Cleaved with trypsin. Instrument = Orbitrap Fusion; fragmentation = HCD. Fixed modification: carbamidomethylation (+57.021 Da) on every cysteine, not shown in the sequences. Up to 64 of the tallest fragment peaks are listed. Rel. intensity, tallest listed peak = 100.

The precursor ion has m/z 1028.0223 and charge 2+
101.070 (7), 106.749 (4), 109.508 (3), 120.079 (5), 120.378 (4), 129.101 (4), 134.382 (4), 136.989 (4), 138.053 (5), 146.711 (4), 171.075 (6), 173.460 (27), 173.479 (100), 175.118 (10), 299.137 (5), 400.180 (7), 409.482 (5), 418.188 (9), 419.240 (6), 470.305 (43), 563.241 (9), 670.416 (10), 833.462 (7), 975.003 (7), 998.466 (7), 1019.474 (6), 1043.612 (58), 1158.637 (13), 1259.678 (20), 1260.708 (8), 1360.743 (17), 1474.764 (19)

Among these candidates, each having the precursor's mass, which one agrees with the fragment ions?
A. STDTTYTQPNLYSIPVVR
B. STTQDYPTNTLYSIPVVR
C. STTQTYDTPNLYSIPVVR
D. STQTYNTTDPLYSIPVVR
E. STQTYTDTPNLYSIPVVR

D: STQTYNTTDPLYSIPVVR.

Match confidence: very strong, 99%
Fragment annotation:
- 101.070: imm. Q
- 171.075: b2-H2O
- 175.118: y1
- 299.137: b3-H2O
- 400.180: b4-H2O
- 418.188: b4
- 470.305: y4
- 563.241: b5-H2O
- 670.416: y6
- 833.462: y7
- 1043.612: y9
- 1158.637: y10
- 1259.678: y11
- 1360.743: y12
- 1474.764: y13